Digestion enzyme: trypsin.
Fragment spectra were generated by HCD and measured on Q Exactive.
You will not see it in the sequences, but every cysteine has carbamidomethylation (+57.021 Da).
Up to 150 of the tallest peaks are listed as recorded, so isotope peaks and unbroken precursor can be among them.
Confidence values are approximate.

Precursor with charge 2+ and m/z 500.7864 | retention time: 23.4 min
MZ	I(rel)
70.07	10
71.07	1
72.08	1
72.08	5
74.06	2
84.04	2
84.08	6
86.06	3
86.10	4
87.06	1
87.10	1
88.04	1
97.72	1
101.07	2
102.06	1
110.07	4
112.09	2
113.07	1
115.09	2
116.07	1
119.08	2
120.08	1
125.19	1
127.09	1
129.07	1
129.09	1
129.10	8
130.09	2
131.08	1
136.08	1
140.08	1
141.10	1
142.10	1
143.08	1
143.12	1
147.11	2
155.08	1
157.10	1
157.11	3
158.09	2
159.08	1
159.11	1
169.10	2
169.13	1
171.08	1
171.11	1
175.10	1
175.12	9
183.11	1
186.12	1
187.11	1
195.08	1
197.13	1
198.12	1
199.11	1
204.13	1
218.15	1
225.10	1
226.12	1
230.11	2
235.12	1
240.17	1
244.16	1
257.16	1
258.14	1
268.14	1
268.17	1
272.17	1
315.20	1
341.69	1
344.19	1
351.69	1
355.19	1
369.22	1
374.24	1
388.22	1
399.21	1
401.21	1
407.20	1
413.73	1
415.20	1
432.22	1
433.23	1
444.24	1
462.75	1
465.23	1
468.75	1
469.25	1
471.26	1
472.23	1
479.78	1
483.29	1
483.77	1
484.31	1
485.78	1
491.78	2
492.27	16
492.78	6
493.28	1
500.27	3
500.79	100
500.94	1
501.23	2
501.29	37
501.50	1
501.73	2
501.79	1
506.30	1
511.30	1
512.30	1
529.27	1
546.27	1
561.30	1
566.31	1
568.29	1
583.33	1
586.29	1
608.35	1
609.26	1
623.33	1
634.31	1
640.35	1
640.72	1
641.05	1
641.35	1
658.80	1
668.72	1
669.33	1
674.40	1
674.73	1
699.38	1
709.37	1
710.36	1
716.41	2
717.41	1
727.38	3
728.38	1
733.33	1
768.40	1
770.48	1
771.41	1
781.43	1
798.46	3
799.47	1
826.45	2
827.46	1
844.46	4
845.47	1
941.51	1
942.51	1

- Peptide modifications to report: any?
  No reportable modification.

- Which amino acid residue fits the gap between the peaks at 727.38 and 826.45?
  A residue mass of 99.07, that of valine (V), matches the observed gap of 99.07.

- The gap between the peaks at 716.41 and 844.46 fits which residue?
  A difference of 128.05 is observed; it matches glutamine (Q), residue mass 128.06.

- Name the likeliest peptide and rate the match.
  1) RQGGLAGSVR (0.99)

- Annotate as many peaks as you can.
  y1 at 175.12, y8 at 716.41, y9 at 844.46, b4 at 399.21, b6 at 583.33, b7 at 640.35, b8 at 727.38, b9 at 826.45, b9^2 at 413.73, y1-18 at 157.11, y1-17 at 158.09, y2-17 at 257.16, y3-17 at 344.19, y4-17 at 401.21, y8-17 at 699.38, b2-17 at 268.14, b6-17 at 566.31, b7-17 at 623.33, b8-18 at 709.37, b8-17 at 710.36, b8-18^2 at 355.19, a9 at 798.46, prec-18^2 at 491.78, prec-17^2 at 492.27, prec^2 at 500.79, imm V at 72.08, imm Q-17 at 84.04, imm L/I at 86.10, imm Q at 101.07, imm R-17 at 112.09, imm L/I+i at 87.10, prec-17^2+i at 492.78, b7+i at 641.35, y8+i at 717.41, b8+i at 728.38, a9+i at 799.47, b9+i at 827.46, y9+i at 845.47

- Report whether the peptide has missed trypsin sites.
  1; cleavage was missed after R1.

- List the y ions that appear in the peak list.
  y1, y8 and y9.